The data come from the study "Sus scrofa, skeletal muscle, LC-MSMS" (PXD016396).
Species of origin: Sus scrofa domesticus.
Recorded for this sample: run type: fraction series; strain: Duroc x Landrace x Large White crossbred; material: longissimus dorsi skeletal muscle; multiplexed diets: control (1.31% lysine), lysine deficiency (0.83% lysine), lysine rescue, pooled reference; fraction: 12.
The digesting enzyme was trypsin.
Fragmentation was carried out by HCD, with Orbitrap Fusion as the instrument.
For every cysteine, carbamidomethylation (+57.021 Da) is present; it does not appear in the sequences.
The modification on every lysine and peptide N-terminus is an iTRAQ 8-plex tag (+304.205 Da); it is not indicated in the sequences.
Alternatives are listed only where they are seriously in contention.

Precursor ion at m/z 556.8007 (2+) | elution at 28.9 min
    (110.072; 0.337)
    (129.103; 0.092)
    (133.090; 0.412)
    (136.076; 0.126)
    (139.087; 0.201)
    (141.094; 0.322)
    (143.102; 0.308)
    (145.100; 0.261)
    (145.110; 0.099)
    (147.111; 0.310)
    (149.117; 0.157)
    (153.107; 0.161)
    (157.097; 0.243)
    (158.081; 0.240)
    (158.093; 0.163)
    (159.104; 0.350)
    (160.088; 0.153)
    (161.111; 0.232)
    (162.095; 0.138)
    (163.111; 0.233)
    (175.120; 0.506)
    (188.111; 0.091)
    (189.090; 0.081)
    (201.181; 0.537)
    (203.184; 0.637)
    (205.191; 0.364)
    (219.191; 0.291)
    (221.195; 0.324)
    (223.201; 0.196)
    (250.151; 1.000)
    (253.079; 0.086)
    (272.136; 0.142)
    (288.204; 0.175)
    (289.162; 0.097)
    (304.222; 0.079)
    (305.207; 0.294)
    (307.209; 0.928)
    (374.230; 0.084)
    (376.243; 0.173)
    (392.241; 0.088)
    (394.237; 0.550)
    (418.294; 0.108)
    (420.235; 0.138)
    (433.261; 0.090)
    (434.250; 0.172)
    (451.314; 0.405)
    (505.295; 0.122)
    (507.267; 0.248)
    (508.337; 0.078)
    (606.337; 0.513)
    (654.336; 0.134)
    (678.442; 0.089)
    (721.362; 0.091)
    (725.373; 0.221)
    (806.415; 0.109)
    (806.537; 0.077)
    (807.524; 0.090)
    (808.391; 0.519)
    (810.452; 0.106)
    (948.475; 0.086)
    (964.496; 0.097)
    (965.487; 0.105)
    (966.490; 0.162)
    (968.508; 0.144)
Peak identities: 175.120 = y1 | 289.162 = y3 | 606.337 = y6 | 721.362 = y7 | 392.241 = b1 | 507.267 = b2 | 654.336 = b3 | 725.373 = b4 | 158.093 = y1-NH3 | 272.136 = y3-NH3
Proposed sequence: SDFAVGGR - fair
Observed mass: 1111.587 Da